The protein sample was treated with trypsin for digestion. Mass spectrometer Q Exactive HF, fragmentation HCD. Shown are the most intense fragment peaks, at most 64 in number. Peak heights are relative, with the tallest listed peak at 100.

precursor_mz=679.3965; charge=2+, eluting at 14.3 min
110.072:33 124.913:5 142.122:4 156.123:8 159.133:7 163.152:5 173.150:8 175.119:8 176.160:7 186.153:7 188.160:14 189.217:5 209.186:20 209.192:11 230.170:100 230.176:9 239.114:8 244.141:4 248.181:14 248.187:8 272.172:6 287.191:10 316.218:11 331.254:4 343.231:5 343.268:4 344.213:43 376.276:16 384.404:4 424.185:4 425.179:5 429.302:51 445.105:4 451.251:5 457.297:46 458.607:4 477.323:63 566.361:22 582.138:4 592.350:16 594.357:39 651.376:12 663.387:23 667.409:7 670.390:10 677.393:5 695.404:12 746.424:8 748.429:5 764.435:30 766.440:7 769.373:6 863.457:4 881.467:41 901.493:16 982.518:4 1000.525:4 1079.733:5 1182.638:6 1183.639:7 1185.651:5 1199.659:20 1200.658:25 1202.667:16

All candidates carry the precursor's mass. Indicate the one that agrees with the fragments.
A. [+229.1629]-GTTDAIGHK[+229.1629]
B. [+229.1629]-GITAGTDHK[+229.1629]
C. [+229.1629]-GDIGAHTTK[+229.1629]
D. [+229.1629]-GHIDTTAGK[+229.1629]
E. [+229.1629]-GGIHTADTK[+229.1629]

Answer: E, [+229.1629]-GGIHTADTK[+229.1629].

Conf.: very strong, 99%
What each peak is:
376.28  y1
477.32  y2
592.35  y3
663.39  y4
764.44  y5
901.49  y6
451.25  y6++
287.19  b1
344.21  b2
457.30  b3
594.36  b4
695.40  b5
766.44  b6
881.47  b7
982.52  b8
746.42  y5-H2O
677.39  b5-H2O
748.43  b6-H2O
863.46  b7-H2O
316.22  a2
429.30  a3
566.36  a4
667.41  a5
670.39  precursor-H2O++
239.11  int. HT
425.18  int. HTAD
110.07  immonium H
230.17  cleaved tag